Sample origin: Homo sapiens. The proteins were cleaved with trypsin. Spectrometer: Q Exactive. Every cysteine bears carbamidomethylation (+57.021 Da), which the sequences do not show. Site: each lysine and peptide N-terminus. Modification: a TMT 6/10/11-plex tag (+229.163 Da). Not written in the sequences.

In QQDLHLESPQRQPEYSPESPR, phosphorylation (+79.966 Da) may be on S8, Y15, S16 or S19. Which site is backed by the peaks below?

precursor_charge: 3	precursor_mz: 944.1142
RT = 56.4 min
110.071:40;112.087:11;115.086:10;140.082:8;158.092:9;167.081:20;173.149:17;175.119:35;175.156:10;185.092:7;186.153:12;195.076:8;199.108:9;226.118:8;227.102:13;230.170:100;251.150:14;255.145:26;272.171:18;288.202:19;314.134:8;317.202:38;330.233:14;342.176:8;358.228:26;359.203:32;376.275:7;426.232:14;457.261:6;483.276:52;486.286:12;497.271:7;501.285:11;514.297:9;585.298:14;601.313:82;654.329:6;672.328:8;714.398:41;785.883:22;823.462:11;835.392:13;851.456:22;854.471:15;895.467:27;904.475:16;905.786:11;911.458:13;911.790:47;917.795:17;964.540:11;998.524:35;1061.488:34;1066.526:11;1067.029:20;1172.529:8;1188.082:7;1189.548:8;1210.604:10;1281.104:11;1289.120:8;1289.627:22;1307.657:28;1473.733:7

The residue carrying it is S8: QQDLHLES[Phospho]PQRQPEYSPESPR. y13²⁺ at 785.883, y7 at 835.392 and y9 at 1061.488 can be explained by S8 but not by Y15. y13²⁺ at 785.883, y7 at 835.392 and y9 at 1061.488 can be explained by S8 but not by S16. Ion(s) y3 at 359.203, y13²⁺ at 785.883 and y9 at 1061.488: match for S8, no match for S19.

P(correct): 0.99
Annotated peaks:
175.12 y1
272.17 y2
359.20 y3
585.30 y5
672.33 y6
835.39 y7
1061.49 y9
1189.55 y10
785.88 y13²⁺
358.23 b1
486.29 b2
601.31 b3
714.40 b4
851.46 b5
426.23 b5²⁺
964.54 b6
158.09 y1-NH3
255.15 y2-NH3
342.18 y3-NH3
1172.53 y10-NH3
1066.53 y18-H3PO4²⁺
330.23 a1
823.46 a5
911.46 precursor-H3PO4³⁺
167.08 internal SP-H2O
185.09 internal SP
199.11 internal PE-CO
226.12 internal PQ
227.10 internal PE
251.15 internal LH
314.13 internal SPE
110.07 imm H
112.09 imm R-NH3
230.17 whole tag
1067.03 y18-H3PO4²⁺ 13C